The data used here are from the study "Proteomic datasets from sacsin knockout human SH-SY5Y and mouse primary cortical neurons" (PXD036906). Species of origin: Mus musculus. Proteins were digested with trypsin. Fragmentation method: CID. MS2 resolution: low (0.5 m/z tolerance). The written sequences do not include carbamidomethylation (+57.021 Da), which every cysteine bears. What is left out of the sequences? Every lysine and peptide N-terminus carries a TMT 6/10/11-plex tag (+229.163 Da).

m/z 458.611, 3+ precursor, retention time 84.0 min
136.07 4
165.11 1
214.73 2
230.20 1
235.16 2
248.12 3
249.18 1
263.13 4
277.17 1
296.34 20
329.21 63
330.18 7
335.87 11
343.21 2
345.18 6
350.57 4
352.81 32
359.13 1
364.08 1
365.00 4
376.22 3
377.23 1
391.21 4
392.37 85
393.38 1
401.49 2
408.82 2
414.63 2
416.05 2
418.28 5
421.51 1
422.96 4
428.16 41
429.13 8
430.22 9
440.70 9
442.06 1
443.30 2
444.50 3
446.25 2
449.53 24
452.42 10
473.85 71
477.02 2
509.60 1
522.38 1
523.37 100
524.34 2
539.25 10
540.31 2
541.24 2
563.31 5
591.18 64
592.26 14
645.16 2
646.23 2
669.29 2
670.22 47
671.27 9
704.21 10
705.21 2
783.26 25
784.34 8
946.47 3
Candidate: VPLMLYVPGR, probability 99%
Mods: only the fixed ones
Elemental formula: C62[13C]4H109N14[15N]O14S
Theoretical neutral mass: 1372.8104 Da
Matched intensity: 83%
Backbone bonds with an ion: 4 of 9
Protein: Iduronate 2-sulfatase (Ids, Q08890)
Organism: Mus musculus
Neutral mass: 1372.811 Da
Order not fixed by the main ion series: V1-L3, V7-R10
Peak identities: 523.37: y9++ or b7++ | 392.37: b5++ | 473.85: b6++ | 591.18: y5 | 329.21: y3 or b1 | 670.22: b4 | 428.16: y4 | 352.81: y6++ | 783.26: b5 | 296.34: y5++ | 592.26: y5 M+1 | 335.87: b4++ | 452.42: prec-H2O+++ | 539.25: b3 | 704.21: y6 | 671.27: b4 M+1 | 429.13: y4 M+1 | 784.34: b5 M+1 | 418.28: y7++ | 136.07: immonium Y | 946.47: b6 | 540.31: b3 M+1 | 214.73: y4++ | 705.21: y6 M+1